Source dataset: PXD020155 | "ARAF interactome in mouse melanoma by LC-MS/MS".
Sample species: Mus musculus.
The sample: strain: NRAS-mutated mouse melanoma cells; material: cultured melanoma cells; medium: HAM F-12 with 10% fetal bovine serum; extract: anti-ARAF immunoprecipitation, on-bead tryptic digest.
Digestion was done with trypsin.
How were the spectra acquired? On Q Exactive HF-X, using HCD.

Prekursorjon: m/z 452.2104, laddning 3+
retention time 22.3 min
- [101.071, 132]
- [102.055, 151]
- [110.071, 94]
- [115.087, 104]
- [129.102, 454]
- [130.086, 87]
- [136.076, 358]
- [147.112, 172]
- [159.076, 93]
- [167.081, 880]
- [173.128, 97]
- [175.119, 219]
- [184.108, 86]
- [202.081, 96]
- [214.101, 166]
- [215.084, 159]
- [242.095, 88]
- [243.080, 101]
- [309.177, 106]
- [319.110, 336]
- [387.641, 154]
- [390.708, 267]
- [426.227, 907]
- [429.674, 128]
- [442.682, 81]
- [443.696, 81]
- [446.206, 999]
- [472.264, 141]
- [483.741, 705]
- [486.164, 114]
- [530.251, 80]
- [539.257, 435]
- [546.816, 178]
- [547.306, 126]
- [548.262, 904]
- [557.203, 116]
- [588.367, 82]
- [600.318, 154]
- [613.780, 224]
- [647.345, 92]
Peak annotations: 175.119 (y1); 309.177 (y5²⁺); 390.708 (y6²⁺); 426.227 (y7²⁺); 483.741 (y8²⁺); 548.262 (y9²⁺); 613.780 (y10²⁺); 472.264 (y4-NH3); 600.318 (y5-NH3); 539.257 (y9-H2O²⁺); 242.095 (b2-H2O); 243.080 (b2-NH3); 486.164 (b4-H2O); 557.203 (b5-H2O); 101.071 (a1); 446.206 (p-H2O³⁺); 159.076 (int. GT); 102.055 (imm. E); 136.076 (imm. Y)
Top hit: QMEDAYQGTRR
ID confidence: 99%
PTMs: none; Chemical formula: C54H87N19O20S; Calculated mass: 1353.6095 Da; Matched intensity: 62%; Bond coverage: 7 of 10; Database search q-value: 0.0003; Species: Mus musculus; Observed mass: 1353.609 Da; Order not shown by the fragments: Q7-R10